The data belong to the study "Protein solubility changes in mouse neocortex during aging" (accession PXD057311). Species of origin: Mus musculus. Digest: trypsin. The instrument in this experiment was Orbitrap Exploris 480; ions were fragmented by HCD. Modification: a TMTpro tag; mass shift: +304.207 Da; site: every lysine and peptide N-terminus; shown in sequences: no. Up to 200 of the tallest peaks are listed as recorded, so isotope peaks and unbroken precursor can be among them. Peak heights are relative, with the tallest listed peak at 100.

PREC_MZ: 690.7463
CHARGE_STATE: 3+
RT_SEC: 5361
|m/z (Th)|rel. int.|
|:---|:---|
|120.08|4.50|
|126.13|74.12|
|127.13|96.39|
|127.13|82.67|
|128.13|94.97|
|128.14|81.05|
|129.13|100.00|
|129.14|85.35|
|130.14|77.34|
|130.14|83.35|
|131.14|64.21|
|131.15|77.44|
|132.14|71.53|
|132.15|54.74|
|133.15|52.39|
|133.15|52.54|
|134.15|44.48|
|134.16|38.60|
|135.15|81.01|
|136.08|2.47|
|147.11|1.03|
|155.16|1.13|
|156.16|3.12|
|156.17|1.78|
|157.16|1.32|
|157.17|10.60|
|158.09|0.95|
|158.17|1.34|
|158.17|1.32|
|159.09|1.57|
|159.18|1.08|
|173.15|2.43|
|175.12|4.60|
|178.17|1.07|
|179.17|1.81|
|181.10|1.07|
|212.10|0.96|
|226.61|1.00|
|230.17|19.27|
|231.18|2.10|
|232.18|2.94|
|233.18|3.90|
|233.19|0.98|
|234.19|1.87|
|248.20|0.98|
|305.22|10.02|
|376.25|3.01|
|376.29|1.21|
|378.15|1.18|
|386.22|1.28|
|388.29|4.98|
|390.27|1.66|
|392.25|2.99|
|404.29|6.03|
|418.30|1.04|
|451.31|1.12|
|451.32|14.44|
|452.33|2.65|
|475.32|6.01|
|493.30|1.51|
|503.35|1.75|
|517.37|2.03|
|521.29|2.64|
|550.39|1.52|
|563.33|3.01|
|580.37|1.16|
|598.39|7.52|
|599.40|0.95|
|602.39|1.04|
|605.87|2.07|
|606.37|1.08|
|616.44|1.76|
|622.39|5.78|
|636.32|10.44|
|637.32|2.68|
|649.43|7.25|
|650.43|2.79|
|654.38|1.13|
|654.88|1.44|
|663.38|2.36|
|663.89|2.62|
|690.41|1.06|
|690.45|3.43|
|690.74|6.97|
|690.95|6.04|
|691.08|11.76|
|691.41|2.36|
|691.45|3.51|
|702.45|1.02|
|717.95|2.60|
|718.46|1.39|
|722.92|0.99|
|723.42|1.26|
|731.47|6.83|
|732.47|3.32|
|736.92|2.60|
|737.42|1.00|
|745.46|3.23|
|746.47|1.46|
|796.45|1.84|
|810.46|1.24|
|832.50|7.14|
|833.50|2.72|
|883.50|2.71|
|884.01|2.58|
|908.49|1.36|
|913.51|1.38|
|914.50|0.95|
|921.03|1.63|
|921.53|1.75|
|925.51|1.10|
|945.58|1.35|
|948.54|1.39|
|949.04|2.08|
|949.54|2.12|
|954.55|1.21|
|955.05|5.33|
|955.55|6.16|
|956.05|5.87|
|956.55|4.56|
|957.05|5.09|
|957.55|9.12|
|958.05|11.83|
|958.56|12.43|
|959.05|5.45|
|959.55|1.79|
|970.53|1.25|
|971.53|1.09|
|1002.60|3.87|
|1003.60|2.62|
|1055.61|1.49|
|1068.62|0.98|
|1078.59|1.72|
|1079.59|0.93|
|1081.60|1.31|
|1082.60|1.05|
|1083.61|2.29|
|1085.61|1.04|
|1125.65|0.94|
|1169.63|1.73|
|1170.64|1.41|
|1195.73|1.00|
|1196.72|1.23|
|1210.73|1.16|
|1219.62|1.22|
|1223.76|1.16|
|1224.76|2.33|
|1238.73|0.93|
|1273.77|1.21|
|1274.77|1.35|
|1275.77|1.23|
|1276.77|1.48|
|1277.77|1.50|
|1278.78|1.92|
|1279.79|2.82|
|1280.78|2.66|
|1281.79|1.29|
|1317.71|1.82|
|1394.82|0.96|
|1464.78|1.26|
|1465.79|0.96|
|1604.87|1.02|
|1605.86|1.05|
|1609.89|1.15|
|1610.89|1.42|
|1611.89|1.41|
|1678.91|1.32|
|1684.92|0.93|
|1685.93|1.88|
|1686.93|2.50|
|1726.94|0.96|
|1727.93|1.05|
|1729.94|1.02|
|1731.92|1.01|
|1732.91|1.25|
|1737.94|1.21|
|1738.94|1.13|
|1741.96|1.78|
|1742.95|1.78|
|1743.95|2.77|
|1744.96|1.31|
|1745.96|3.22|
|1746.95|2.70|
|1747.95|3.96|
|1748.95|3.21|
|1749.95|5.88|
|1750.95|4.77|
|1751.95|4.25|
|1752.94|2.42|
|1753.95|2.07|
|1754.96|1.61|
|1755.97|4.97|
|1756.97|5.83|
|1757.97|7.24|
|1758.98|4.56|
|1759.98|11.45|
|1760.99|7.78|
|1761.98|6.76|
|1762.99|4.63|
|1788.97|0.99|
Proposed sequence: SEDKGLSFFK (confidence 99%)
Modifications: only the fixed ones
Chemical formula: C77[13C]21H155N15[15N]6O26
Precursor error: +9.3 ppm
Matched intensity: 78%
Cleavages seen: 9 of 9
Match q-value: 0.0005
Protein's organism: Mus musculus
Observed mass: 2069.217 Da
Order not shown by the fragments: none
Ion assignments:
* 120.08 = imm F
* 126.13 = reporter
* 127.13 = reporter
* 127.13 = reporter
* 128.13 = reporter
* 128.14 = reporter
* 129.13 = reporter
* 129.14 = reporter
* 130.14 = reporter
* 130.14 = reporter
* 131.14 = reporter
* 131.15 = reporter
* 132.14 = reporter
* 132.15 = reporter
* 133.15 = reporter
* 133.15 = reporter
* 134.15 = reporter
* 134.16 = reporter
* 135.15 = reporter
* 305.22 = whole tag
* 392.25 = b1
* 451.32 = y1
* 452.33 = y1 M+1
* 493.30 = a2
* 521.29 = b2
* 563.33 = b5++
* 598.39 = y2
* 599.40 = y2 M+1
* 636.32 = b3
* 637.32 = b3 M+1
* 654.38 = b7-H2O++
* 654.88 = b7-H2O++ M+1
* 663.38 = b7++
* 663.89 = b7++ M+1
* 690.45 = int(KGLS)
* 690.74 = precursor+++
* 691.08 = precursor+++ M+1
* 691.41 = precursor+++ M+2
* 717.95 = y7++
* 718.46 = y7++ M+1
* 736.92 = b8++
* 737.42 = b8++ M+1
* 745.46 = y3
* 746.47 = y3 M+1
* 810.46 = b9++
* 832.50 = y4
* 833.50 = y4 M+1
* 945.58 = y5
* 1002.60 = y6
* 1003.60 = y6 M+1
* 1068.62 = b4
* 1125.65 = b5
* 1210.73 = a6
* 1238.73 = b6